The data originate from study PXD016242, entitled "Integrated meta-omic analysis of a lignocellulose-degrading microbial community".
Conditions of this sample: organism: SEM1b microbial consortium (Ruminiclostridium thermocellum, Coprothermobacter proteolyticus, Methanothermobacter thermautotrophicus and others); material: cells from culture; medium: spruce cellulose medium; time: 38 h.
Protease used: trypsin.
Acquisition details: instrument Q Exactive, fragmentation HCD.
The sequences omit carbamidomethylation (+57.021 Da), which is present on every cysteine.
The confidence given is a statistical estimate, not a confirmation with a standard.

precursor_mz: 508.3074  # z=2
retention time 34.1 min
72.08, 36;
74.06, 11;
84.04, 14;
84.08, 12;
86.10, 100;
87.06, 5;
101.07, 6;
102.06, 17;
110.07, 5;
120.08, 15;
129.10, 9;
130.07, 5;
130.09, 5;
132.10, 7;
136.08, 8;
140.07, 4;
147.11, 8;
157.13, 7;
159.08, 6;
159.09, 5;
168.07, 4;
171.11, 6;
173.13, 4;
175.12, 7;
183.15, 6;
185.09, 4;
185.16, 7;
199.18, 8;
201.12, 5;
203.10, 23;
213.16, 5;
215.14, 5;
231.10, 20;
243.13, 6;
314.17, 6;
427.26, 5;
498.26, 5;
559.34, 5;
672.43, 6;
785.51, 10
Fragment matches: 147.11 (y1 +K) | 559.34 (y5) | 672.43 (y6 +L) | 785.51 (y7 +L) | 231.10 (b2 +TE) | 129.10 (y1-H2O) | 130.09 (y1-NH3) | 74.06 (a1) | 203.10 (a2) | 185.16 (internal IV-CO) | 213.16 (internal IV) | 215.14 (internal EL-CO) | 243.13 (internal EL) | 314.17 (internal LAE) | 427.26 (internal ELLA) | 72.08 (V immonium) | 84.04 (E-H2O immonium) | 84.08 (K-NH3 immonium) | 86.10 (L/I immonium) | 102.06 (E immonium)
Top hit: TELLAEIVK
Confidence: 0.99
Modified residues: none
Calculated monoisotopic mass: 1014.5961 Da
Precursor error: +4.1 ppm
Intensity explained: 72%
Cleavages seen: 4 of 8
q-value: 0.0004
Source protein: TetR family transcriptional regulator (COPRO5265_1384, B5Y606)
Location: 256-264